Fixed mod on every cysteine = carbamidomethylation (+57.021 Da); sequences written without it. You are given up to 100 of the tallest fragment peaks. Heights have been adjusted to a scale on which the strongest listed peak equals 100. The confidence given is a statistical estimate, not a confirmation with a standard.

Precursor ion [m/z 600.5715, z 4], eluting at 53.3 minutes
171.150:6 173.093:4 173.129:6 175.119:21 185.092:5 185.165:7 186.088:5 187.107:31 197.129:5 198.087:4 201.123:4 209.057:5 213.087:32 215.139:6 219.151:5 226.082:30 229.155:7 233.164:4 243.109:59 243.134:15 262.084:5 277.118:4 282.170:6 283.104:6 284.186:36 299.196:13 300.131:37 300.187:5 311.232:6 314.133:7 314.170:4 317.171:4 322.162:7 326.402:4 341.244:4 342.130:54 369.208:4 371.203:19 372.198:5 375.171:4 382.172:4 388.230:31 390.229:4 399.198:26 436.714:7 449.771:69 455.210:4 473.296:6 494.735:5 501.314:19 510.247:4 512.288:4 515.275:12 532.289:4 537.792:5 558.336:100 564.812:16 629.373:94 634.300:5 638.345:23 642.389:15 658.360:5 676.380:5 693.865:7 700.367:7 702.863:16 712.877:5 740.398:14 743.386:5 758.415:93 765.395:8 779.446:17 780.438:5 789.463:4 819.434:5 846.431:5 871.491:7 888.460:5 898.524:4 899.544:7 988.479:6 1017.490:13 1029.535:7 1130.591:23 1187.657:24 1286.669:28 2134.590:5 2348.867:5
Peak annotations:
y5+ 558.336
y6+ 629.373
y7+ 758.415
b2+ 243.109
internal PDE 342.130
b3+ 300.131
internal PD 213.087
y3+ 388.230
b2-NH3+ 226.082
b4+ 399.198
b12+ 1187.657
y1+ 175.119
y4+ 501.314
y3-NH3+ 371.203
internal EI 243.134
y7-H2O+ 740.398
y8+ 871.491
b14++ 700.367
b3-NH3+ 283.104
internal TI 215.139
internal QG 186.088
internal TI-H2O 197.129
internal PD-CO 185.092
b11++ 537.792
b4-NH3+ 382.172
b5+ 512.288
internal IPDE 455.210
internal IEA 314.170
Interpretation: NQGVIGLHPGTIPDEIEAGLNVR
Probability: 99%
PTMs: none; Elemental formula: C104H171N31O34; Monoisotopic mass: 2398.2605 Da; Intensity explained: 57%; Cleavages seen: 14 of 22; Observed mass: 2398.257 Da; Order not shown by the fragments: N1-Q2, G6-T11, P13-D14, N21-V22

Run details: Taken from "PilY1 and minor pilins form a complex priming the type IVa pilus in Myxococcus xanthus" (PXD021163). The sample was prepared from Myxococcus xanthus DK 1622. Sample details: strain: DK1622 derivative. Proteins were cut into peptides with trypsin. Instrument used: Q Exactive.